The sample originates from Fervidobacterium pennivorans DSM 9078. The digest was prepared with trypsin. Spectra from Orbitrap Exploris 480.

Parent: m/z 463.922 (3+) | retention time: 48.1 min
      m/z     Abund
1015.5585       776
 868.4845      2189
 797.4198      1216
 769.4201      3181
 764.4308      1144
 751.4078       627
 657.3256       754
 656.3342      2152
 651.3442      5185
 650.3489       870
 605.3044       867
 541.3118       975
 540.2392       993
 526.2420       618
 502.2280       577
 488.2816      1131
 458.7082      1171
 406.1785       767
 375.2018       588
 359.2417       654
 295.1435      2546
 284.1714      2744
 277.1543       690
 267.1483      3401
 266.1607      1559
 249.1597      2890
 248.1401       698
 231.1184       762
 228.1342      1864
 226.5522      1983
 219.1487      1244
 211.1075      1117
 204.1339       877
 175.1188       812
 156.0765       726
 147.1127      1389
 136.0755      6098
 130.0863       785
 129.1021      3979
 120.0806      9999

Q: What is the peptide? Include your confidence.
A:
1. VQFFVLDEKHK - secure, 99%

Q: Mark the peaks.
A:
* 147.1127 = y1+
* 284.1714 = y2+
* 541.3118 = y4+
* 656.3342 = y5+
* 769.4201 = y6+
* 868.4845 = y7+
* 1015.5585 = y8+
* 228.1342 = b2+
* 375.2018 = b3+
* 129.1021 = y1-H2O+
* 130.0863 = y1-NH3+
* 266.1607 = y2-H2O+
* 267.1483 = y2-NH3+
* 751.4078 = y6-H2O+
* 211.1075 = b2-NH3+
* 295.1435 = internal-FF
* 120.0806 = imm(F)

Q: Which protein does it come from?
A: Vitamin B12-dependent ribonucleotide reductase (Ferpe_0850, H9UBS3), residues 661 to 671.